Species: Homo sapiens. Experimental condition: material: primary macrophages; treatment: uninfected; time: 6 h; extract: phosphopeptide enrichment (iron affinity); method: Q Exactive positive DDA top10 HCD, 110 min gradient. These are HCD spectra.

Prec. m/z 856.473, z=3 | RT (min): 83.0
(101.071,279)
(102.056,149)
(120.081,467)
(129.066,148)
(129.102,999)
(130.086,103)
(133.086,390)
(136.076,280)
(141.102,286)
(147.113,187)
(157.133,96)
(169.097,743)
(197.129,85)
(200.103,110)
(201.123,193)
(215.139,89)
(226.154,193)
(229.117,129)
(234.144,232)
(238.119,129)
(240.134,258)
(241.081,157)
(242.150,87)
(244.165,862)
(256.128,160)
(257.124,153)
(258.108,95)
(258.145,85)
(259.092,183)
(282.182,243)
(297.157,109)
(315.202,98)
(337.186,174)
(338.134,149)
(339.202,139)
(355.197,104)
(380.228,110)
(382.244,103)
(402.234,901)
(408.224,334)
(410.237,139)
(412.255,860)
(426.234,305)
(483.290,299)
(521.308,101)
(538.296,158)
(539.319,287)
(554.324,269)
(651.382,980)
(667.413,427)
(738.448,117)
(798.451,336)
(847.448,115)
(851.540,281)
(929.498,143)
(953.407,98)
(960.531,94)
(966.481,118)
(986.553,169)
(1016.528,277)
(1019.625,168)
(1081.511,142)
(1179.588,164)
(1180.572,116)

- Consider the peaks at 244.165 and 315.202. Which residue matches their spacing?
  Measured gap 71.037 versus residue mass 71.037: a match to alanine (A).

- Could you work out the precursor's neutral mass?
  2566.397 Da, where the mass equals 3 times (m/z − 1.00728).

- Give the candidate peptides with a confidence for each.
  AIKPGTVAIPAIGAQYSMFPAAPAPK
Probability: 99%

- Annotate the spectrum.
  129.102 [y1-H2O+], 651.382 [y7+], 244.165 [y2+], 412.255 [y4+], 169.097 [internal-PA], 120.081 [F immonium], 667.413 [b7+], 798.451 [y8+], 408.224 [internal-PAAPA], 426.234 [internal-PGTVA], 483.290 [y5+], 539.319 [internal-PGTVAI], 141.102 [internal-PA-CO], 851.540 [b9+], 136.076 [Y immonium], 101.071 [Q immonium], 1016.528 [y10+], 554.324 [y6+], 240.134 [internal-PAA], 282.182 [internal-AIP], 201.123 [internal-TV], 226.154 [y2-H2O+], 147.113 [y1+], 337.186 [internal-PAAP], 1019.625 [b11+], 1179.588 [y11+], 256.128 [internal-PGT], 538.296 [internal-PAIGAQ], 257.124 [internal-GAQ], 129.066 [internal-GA], 929.498 [y9+], 339.202 [internal-PAIG], 410.237 [internal-PAIGA], 238.119 [internal-PGT-H2O], 738.448 [b8+], 200.103 [internal-AQ], 355.197 [internal-PGTV], 130.086 [y1-NH3+], 315.202 [y3+], 157.133 [a2+], 242.150 [y5++], 258.145 [internal-GTV], 197.129 [b4-NH3++]

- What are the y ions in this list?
  y1, y2, y3, y4, y5, y6, y7, y8, y9, y10 and y11.